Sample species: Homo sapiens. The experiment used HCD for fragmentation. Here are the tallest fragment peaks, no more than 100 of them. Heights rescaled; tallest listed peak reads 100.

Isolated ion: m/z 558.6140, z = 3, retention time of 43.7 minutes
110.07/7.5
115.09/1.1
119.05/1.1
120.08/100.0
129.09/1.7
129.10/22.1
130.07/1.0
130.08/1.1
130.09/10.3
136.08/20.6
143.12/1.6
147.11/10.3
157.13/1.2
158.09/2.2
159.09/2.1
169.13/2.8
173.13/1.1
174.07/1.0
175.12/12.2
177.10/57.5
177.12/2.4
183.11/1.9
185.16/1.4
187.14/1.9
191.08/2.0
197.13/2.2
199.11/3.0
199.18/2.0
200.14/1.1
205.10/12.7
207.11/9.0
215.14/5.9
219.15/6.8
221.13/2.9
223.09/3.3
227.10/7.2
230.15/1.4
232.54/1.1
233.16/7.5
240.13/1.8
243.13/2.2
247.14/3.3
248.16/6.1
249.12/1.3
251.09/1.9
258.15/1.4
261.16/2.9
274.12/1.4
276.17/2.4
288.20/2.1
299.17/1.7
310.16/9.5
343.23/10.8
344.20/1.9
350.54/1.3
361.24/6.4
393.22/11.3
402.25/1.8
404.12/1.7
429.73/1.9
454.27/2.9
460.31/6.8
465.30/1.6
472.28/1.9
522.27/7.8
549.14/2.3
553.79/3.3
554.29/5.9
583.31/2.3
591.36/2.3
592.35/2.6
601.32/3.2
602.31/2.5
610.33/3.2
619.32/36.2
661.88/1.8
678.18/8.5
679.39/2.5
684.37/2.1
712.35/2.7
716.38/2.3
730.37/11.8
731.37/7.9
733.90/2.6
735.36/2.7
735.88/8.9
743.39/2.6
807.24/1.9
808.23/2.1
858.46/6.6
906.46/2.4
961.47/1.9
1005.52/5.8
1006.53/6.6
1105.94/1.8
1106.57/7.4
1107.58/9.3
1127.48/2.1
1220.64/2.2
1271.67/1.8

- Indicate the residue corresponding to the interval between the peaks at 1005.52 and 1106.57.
  A difference of 101.05 is observed; it matches threonine (T), residue mass 101.05.

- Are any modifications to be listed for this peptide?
  Yes, the peptide is modified: carbamidomethylation on C2.

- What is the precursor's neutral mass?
  Mass (neutral) 1672.820 Da, computed as (m/z − 1.00728) × 3.

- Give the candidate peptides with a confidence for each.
  FC[Carbamidomethyl]FITFKEEEPVK - 0.99

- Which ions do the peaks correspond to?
  - 120.08: imm F
- 129.10: y1-H2O
- 130.09: y1-NH3
- 147.11: y1
- 343.23: y3
- 429.73: y7++
- 454.27: y4-H2O
- 472.28: y4
- 553.79: y9++
- 583.31: y5-H2O
- 601.32: y5
- 610.33: y10++
- 712.35: y6-H2O
- 858.46: y7
- 1005.52: y8
- 1006.53: y8 M+1
- 1106.57: y9
- 1107.58: y9 M+1